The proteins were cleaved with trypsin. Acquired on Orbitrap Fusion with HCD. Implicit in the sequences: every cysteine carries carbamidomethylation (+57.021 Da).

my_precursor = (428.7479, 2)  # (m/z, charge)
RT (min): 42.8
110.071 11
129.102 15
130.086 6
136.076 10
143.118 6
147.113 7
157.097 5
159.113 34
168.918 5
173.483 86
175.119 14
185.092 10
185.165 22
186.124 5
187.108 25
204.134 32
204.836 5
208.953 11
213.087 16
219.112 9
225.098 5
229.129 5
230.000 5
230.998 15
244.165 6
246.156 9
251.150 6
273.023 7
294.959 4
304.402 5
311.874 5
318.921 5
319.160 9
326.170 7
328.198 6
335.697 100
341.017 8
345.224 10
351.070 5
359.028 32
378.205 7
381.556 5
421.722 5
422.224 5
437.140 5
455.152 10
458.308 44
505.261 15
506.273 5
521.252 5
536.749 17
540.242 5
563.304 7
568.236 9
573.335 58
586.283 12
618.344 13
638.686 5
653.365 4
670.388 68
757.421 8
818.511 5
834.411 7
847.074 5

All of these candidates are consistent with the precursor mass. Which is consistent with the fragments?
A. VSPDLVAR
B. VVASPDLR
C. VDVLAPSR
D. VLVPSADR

A fits best.

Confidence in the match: confident, 99%
Annotation:
  157.097 int. SP-CO
  159.113 a2
  175.119 y1
  185.092 int. SP
  187.108 b2
  213.087 int. PD
  229.129 y2-NH3
  246.156 y2
  326.170 int. PDL
  328.198 y3-NH3
  335.697 y6++
  345.224 y3
  458.308 y4
  573.335 y5
  653.365 y6-NH3
  670.388 y6
  757.421 y7